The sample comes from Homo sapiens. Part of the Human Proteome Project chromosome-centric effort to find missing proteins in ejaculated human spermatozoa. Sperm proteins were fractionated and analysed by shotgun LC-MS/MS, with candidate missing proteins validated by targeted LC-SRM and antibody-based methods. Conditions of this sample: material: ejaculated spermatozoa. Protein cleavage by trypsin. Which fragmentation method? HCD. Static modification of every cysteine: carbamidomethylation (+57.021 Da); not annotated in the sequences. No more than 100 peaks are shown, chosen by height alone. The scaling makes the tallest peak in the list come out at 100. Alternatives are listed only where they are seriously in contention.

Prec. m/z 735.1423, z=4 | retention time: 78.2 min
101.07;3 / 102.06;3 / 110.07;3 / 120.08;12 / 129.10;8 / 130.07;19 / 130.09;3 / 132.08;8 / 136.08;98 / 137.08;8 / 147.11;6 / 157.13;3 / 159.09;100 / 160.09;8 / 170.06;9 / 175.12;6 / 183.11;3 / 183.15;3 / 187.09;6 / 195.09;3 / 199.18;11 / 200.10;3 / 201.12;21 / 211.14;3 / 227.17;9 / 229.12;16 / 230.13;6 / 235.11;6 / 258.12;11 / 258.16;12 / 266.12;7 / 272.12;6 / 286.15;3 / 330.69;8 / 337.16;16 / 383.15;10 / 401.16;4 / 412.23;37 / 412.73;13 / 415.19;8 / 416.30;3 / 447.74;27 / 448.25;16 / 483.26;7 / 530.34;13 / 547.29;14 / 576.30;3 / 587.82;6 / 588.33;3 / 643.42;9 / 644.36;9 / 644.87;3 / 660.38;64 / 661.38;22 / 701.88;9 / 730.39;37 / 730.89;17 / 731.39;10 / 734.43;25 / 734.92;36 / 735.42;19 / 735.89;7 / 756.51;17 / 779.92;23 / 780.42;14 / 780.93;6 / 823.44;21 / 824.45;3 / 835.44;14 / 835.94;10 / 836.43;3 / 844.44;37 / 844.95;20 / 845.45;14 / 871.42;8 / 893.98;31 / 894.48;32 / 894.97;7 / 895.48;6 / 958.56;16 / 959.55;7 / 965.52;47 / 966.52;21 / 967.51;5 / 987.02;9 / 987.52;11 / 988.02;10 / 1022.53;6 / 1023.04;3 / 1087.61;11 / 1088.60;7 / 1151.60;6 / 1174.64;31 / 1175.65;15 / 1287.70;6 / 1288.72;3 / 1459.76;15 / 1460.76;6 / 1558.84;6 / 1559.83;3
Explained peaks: y1 147.11, y3 416.30, y4 530.34, y5 643.42, y6 756.51, y8 958.56, y9 1087.61, y10 1174.64, y10²⁺ 587.82, y11 1287.70, y11²⁺ 644.36, y12²⁺ 701.88, y13 1459.76, y13²⁺ 730.39, y14 1558.84, y14²⁺ 779.92, y15²⁺ 844.44, y16²⁺ 893.98, y17²⁺ 987.02, y18²⁺ 1022.53, y22³⁺ 835.44, b2 195.09, b3 266.12, b4 337.16, b6 547.29, b7 660.38, b7²⁺ 330.69, b8 823.44, b8²⁺ 412.23, b9²⁺ 447.74, b10 965.52, b10²⁺ 483.26, b11 1151.60, b11²⁺ 576.30, y1-H2O 129.10, y1-NH3 130.09, internal IS-H2O 183.11, internal PI-CO 183.15, internal IL-CO 199.18, internal IS 201.12, internal PI 211.14, internal IL 227.17, internal VE 229.12, internal AW-CO 230.13, internal YA 235.11, internal AW 258.12, internal WV-CO 258.16, internal VGD 272.12, internal WV 286.15, internal EVGD 401.16, internal WVE 415.19, immonium E 102.06, immonium H 110.07, immonium Y 136.08, immonium W 159.09, immonium Y isotope 137.08, immonium W isotope 160.09, b8²⁺ isotope 412.73, b9²⁺ isotope 448.25, y10²⁺ isotope 588.33, y11²⁺ isotope 644.87, b7 isotope 661.38, y13²⁺ isotope 730.89, y14²⁺ isotope 780.42, y14²⁺ 2nd isotope 780.93, b8 isotope 824.45, y15²⁺ isotope 844.95, y15²⁺ 2nd isotope 845.45, y16²⁺ isotope 894.48, b10 isotope 966.52, y17²⁺ isotope 987.52, y17²⁺ 2nd isotope 988.02, y18²⁺ isotope 1023.04, y10 isotope 1175.65, y13 isotope 1460.76, y14 isotope 1559.83
Candidate: GHAAPILYAAWVEVGDISESDLLNLRK - confident
Mods: none
Formula: C133H209N35O40
Monoisotopic mass: 2936.5396 Da
Error: +0.2 ppm
Share of listed intensity explained: 83%
Observed mass: 2936.540 Da